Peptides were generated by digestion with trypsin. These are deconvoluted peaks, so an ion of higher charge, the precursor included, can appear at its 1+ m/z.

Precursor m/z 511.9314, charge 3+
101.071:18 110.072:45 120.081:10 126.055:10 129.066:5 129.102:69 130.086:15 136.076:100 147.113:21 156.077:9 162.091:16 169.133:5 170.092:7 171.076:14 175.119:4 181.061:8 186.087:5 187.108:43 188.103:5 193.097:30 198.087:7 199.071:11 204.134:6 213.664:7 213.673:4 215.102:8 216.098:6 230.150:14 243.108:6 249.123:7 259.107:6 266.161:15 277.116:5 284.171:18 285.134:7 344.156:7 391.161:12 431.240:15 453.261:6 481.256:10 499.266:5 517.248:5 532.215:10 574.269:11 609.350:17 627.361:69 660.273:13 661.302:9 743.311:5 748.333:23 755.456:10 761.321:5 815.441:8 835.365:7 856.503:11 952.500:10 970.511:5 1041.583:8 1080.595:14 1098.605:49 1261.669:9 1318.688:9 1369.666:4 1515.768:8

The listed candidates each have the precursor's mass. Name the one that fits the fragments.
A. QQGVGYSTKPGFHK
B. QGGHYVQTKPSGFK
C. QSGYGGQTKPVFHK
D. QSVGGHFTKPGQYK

C = QSGYGGQTKPVFHK. The matched b and y ions number 3 for A, 3 for B, 11 for C and 3 for D.

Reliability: 0.99
Identified fragments: immonium Y (136.076) | y1-H2O (129.102) | y5 (627.361) | y10 (1098.605) | immonium H (110.072) | y1 (147.113) | a1 (101.071) | y2 (284.171) | y2-H2O (266.161) | y3 (431.240) | y1-NH3 (130.086) | y10-H2O (1080.595) | internal TK (230.150) | b7-H2O (660.273) | y7 (856.503) | b2-NH3 (199.071) | internal PVFH (481.256) | y6 (755.456) | immonium F (120.081) | b6-H2O (532.215) | y12 (1318.688) | y11 (1261.669) | y9 (1041.583) | b2-H2O (198.087) | internal FH (285.134) | internal GGQT (344.156) | b2 (216.098) | internal GGQ (243.108) | a2 (188.103) | b8-H2O (761.321) | internal GQ (186.087) | b13-H2O (1369.666)